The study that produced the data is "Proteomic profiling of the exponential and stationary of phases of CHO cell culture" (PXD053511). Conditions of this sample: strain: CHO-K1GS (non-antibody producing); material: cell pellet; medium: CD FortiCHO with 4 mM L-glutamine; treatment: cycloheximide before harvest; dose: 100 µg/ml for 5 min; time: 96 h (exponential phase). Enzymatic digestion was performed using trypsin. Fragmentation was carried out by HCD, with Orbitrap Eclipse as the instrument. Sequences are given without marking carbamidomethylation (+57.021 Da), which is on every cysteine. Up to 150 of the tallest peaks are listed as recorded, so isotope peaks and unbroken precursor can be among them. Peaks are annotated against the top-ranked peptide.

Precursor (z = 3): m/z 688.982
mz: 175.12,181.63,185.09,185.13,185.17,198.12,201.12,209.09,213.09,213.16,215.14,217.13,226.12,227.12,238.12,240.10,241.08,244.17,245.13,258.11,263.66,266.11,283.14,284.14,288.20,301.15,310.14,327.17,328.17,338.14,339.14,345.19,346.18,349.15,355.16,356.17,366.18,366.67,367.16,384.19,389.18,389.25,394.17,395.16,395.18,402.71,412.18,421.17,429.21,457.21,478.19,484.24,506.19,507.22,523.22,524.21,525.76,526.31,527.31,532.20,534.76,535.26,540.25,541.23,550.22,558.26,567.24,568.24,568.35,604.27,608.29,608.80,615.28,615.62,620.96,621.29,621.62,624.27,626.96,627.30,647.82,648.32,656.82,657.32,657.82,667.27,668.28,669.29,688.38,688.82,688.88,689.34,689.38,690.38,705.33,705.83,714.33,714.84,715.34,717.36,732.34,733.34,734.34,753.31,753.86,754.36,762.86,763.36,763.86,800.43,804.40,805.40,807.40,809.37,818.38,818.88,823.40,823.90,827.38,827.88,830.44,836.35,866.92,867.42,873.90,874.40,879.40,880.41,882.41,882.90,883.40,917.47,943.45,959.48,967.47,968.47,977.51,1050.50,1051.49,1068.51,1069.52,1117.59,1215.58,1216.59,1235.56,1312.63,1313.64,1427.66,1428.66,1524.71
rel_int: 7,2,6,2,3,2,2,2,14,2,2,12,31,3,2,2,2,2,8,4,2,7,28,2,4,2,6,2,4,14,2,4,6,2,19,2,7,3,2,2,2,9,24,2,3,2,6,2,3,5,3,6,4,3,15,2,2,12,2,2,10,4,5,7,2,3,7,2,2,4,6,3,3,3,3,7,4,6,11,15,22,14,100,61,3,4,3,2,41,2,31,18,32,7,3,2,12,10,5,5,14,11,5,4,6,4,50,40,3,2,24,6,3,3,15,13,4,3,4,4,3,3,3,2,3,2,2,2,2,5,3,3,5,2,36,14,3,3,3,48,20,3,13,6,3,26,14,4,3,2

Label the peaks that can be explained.
175.12 is y(1) +R | 288.20 is y(2) +L | 389.25 is y(3) +T | 526.31 is y(4) +H | 263.66 is y(4)++ | 345.19 is y(5)++ +Y | 804.40 is y(6) +D | 402.71 is y(6)++ | 967.47 is y(7) +Y | 484.24 is y(7)++ | 1068.51 is y(8) +T | 534.76 is y(8)++ | 1215.58 is y(9) +F | 608.29 is y(9)++ | 1312.63 is y(10) +P | 656.82 is y(10)++ | 1427.66 is y(11) +D | 714.33 is y(11)++ | 1524.71 is y(12) +P | 762.86 is y(12)++ | 827.38 is y(13)++ +E | 626.96 is y(15)+++ +PQ | 412.18 is b(4) | 541.23 is b(5) +E | 753.31 is b(7) +PD | 1050.50 is y(8)-H2O | 1051.49 is y(8)-NH3 | 525.76 is y(8)-H2O++ | 647.82 is y(10)-H2O++ | 705.33 is y(11)-H2O++ | 753.86 is y(12)-H2O++ | 818.38 is y(13)-H2O++ | 882.41 is y(14)-H2O++ | 882.90 is y(14)-NH3++ | 266.11 is b(3)-H2O | 394.17 is b(4)-H2O | 395.16 is b(4)-NH3 | 523.22 is b(5)-H2O | 384.19 is a(4) | 185.09 is internal PD-CO | 198.12 is internal PQ-CO | 213.09 is internal PD | 215.14 is internal TL | 217.13 is internal PF-CO | 226.12 is internal PQ | 240.10 is internal QE-H2O | 245.13 is internal PF | 258.11 is internal QE | 283.14 is internal GPQ | 310.14 is internal PDP | 328.17 is internal PFT-H2O | 346.18 is internal PFT | 355.16 is internal PQE | 457.21 is internal PDPF | 558.26 is internal PDPFT | 567.24 is internal PQEPD | 624.27 is internal PFTYD | 227.12 is internal PQ isotope | 284.14 is internal GPQ isotope | 356.17 is internal PQE isotope | 395.18 is b(4)-H2O isotope | 527.31 is y(4) isotope | 535.26 is y(8)++ isotope | 568.24 is internal PQEPD isotope | 608.80 is y(9)++ isotope | 627.30 is y(15)+++ isotope | 648.32 is y(10)-H2O++ isotope | 657.32 is y(10)++ isotope | 657.82 is y(10)++ 2nd isotope | 705.83 is y(11)-H2O++ isotope | 714.84 is y(11)++ isotope | 715.34 is y(11)++ 2nd isotope | 754.36 is y(12)-H2O++ isotope | 763.36 is y(12)++ isotope | 763.86 is y(12)++ 2nd isotope | 805.40 is y(6) isotope | 818.88 is y(13)-H2O++ isotope | 827.88 is y(13)++ isotope | 883.40 is y(14)-NH3++ isotope | 968.47 is y(7) isotope | 1069.52 is y(8) isotope | 1216.59 is y(9) isotope | 1313.64 is y(10) isotope | 1428.66 is y(11) isotope

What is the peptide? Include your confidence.
EGPQEPDPFTYDYHTLR (0.99)